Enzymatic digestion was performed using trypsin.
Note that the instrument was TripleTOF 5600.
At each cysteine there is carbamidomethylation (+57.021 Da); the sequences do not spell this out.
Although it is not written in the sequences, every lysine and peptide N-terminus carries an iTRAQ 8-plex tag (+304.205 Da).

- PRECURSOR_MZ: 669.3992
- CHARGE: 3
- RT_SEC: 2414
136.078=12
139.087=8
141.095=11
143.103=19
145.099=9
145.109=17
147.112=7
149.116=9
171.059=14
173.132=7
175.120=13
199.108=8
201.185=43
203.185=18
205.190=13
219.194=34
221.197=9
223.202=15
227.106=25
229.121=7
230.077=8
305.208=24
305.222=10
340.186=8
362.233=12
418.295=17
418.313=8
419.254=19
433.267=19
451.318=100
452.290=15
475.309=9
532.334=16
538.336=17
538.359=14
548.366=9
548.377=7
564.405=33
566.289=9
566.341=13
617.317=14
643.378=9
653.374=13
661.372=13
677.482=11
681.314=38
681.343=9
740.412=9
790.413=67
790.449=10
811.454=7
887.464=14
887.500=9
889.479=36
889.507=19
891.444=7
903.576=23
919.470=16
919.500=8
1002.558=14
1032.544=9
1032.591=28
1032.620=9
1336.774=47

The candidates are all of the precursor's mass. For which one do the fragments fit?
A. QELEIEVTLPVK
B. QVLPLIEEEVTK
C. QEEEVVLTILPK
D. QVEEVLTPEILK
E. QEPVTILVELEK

QVEEVLTPEILK, candidate D.

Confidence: 99%
Matched peaks:
  451.32 y1
  564.41 y2
  677.48 y3
  903.58 y5
  452.29 y5++
  433.27 b1
  532.33 b2
  661.37 b3
  790.41 b4
  889.51 b5
  1002.56 b6
  643.38 b3-H2O
  340.19 internal PEI
  305.21 intact tag